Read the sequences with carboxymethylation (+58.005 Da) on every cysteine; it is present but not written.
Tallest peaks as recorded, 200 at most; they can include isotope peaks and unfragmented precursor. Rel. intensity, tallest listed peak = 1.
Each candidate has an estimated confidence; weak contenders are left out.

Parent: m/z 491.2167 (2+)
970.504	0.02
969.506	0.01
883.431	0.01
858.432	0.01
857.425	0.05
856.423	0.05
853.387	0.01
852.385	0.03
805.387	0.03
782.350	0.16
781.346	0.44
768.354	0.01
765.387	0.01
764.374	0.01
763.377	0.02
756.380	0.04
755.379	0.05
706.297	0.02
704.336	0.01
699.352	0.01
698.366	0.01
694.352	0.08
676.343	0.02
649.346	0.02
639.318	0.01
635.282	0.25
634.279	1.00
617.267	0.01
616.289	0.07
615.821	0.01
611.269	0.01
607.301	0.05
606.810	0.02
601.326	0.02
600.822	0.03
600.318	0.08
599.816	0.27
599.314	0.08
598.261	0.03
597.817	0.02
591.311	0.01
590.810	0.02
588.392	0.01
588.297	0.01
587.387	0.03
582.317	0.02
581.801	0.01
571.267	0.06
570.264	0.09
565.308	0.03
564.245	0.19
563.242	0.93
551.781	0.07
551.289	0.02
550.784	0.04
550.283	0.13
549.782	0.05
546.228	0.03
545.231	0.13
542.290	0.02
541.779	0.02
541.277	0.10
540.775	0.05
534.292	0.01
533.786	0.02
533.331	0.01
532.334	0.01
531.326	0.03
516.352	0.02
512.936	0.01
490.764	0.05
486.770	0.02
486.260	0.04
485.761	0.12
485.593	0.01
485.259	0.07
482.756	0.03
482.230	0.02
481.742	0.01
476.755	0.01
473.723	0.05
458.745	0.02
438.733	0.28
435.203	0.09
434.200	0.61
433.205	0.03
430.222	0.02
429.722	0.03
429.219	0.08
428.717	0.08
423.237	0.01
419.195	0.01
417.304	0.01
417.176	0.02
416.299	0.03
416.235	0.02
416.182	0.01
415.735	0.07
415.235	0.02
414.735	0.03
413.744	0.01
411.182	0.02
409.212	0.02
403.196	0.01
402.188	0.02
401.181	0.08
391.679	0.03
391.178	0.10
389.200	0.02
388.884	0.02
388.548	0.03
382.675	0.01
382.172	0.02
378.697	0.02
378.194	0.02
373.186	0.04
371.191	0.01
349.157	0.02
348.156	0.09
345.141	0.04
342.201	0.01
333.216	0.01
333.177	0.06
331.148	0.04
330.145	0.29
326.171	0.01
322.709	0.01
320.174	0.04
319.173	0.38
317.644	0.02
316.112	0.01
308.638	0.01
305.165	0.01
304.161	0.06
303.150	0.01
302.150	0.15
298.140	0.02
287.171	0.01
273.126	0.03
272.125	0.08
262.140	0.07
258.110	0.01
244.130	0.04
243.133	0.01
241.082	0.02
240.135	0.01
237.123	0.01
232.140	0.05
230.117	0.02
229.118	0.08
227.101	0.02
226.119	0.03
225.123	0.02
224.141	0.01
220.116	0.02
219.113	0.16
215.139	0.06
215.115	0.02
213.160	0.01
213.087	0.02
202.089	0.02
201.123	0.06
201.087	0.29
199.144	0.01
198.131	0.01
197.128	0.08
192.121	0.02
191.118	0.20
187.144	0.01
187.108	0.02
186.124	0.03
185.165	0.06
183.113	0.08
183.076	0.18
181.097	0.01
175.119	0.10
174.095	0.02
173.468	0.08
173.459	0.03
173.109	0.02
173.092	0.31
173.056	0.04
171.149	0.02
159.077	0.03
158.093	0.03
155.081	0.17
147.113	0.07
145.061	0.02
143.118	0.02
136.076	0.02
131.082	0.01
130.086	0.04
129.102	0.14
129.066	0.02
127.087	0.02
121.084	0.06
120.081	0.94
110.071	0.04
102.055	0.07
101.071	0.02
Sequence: EAFAEDSGR
ID confidence: 99%
Monoisotopic mass: 980.4199 Da; Explained intensity: 58%; Bonds covered: 8 of 8; Neutral mass: 980.419 Da; Order not fixed by the main ion series: none
Peak labels: {"102.055": "a(1)", "120.081": "imm F", "121.084": "imm F+i", "145.061": "SG internal", "158.093": "y(1)-NH3", "173.092": "a(2)", "175.119": "y(1)", "183.076": "b(2)-H2O", "191.118": "AF-CO internal", "192.121": "AF-CO internal+i", "201.087": "b(2)", "202.089": "b(2)+i", "215.115": "y(2)-NH3", "219.113": "AF internal", "220.116": "AF internal+i", "232.140": "y(2)", "302.150": "y(3)-NH3", "303.150": "y(3)-NH3+i", "308.638": "y(6)-H2O^2", "316.112": "AED internal", "317.644": "y(6)^2", "319.173": "y(3)", "320.174": "y(3)+i", "330.145": "b(3)-H2O", "331.148": "b(3)-H2O+i", "348.156": "b(3)", "349.157": "b(3)+i", "382.172": "y(7)-H2O^2", "382.675": "y(7)-H2O^2+i", "391.178": "y(7)^2", "391.679": "y(7)^2+i", "401.181": "b(4)-H2O", "402.188": "b(4)-H2O+i", "417.176": "y(4)-NH3", "419.195": "b(4)", "434.200": "y(4)", "435.203": "y(4)+i", "545.231": "y(5)-H2O", "563.242": "y(5)", "564.245": "y(5)+i", "634.279": "y(6)", "635.282": "y(6)+i", "781.346": "y(7)", "782.350": "y(7)+i", "852.385": "y(8)", "853.387": "y(8)+i"}

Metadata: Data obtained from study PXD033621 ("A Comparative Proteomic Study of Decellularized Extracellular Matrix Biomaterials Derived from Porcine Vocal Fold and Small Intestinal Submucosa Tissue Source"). The sample originates from Sus scrofa. Conditions of this sample: material: vocal fold; treatment: native (not decellularized). Enzyme used for proteolysis: trypsin. Acquired on Orbitrap Fusion.